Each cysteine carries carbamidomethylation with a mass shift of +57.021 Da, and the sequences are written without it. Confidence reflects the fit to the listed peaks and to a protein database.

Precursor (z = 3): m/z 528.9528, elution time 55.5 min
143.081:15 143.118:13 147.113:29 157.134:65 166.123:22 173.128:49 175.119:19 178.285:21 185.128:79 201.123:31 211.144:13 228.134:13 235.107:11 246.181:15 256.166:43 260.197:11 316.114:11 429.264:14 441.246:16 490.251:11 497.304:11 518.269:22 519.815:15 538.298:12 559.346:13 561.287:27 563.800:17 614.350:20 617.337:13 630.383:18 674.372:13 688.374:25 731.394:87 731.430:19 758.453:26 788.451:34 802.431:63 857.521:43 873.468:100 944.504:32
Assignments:
| m/z | ion |
|---|---|
| 256.166 | b(3) |
| 788.451 | y(8) |
| 147.113 | y(1) |
| 731.430 | y(7) |
| 630.383 | y(6) |
| 563.800 | y(11)-H2O++ |
| 441.246 | b(5) |
| 143.081 | b(2) |
| 559.346 | y(5) |
| 538.298 | b(6) |
| 260.197 | y(2) |
Ranked matches:
1. AAINAPMQGTAADIIK | 0.99
Elemental formula: C68H117N19O22S
Theoretical neutral mass: 1583.8341 Da
Mass error: +1.5 ppm
Bond coverage: 10 of 15
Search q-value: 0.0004
Observed mass: 1583.837 Da

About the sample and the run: The sample material stems from Escherichia coli. Recorded for this sample: run type: fraction series; strain: K12; material: affinity pull-down eluate from cell lysate; genotype: SPA-tagged nusG; treatment: anti-FLAG pull-down, bait NusG; extract: sulfo-SDA crosslinked tryptic peptides, peptide size exclusion fraction; fraction: SEC fraction 10. Proteins were cut into peptides with trypsin. Note that the instrument was Orbitrap Fusion Lumos.